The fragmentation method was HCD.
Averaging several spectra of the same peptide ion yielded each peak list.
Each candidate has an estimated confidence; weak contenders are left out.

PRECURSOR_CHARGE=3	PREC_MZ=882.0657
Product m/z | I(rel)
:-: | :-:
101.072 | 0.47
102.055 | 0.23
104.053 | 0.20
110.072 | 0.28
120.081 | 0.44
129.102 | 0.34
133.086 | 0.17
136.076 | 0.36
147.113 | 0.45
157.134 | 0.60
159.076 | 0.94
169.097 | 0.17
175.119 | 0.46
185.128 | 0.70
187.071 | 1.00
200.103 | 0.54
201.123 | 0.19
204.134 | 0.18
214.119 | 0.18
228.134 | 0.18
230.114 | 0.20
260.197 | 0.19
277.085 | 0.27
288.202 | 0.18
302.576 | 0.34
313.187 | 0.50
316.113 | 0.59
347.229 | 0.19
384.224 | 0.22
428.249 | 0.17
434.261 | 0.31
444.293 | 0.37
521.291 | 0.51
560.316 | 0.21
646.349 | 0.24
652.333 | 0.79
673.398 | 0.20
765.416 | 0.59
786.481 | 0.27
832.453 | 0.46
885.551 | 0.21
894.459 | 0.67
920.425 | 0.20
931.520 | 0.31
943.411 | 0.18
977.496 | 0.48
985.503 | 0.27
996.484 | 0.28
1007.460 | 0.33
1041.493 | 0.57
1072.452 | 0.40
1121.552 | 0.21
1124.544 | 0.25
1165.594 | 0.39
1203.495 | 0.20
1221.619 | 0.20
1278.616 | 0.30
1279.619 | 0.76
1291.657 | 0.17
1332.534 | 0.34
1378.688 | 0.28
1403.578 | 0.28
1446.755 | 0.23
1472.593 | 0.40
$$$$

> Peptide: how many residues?
Number of residues: 23.

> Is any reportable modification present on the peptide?
Yes, the peptide bears oxidation on M15.

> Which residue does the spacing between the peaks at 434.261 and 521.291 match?
Here the gap is 87.030, a match for serine (S) with its residue mass of 87.032.

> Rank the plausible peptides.
DAEYDLVHEMEASLM[+15.9949]ELMSSSLK
How sure: 99%

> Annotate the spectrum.
187.071 b2
159.076 a2
652.333 y6
894.459 y8
765.416 y7
316.113 b3
1041.493 y9
521.291 y5
977.496 y9-CH4SO
147.113 y1
1472.593 b13-H2O
1072.452 b9
136.076 imm(Y)
129.102 y1-H2O
1332.534 b11
434.261 y4
1403.578 b12
110.072 imm(H)
277.085 M[+15.9949]E internal
102.055 imm(E)
104.053 imm(M)
1203.495 b10
260.197 y2
201.123 SL internal
347.229 y3
943.411 b8

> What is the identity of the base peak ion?
The peak at m/z 187.071 comes from b2, that is, the first 2 residues (DA), charge 1+.

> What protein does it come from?
Polyphosphate kinase (ppk, P0A7B1), residues 230 to 252.

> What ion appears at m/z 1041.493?
m/z 1041.493 is y9: the last 9 residues (MELMSSSLK), charge 1+.

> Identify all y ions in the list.
y1, y2, y3, y4, y5, y6, y7, y8 and y9.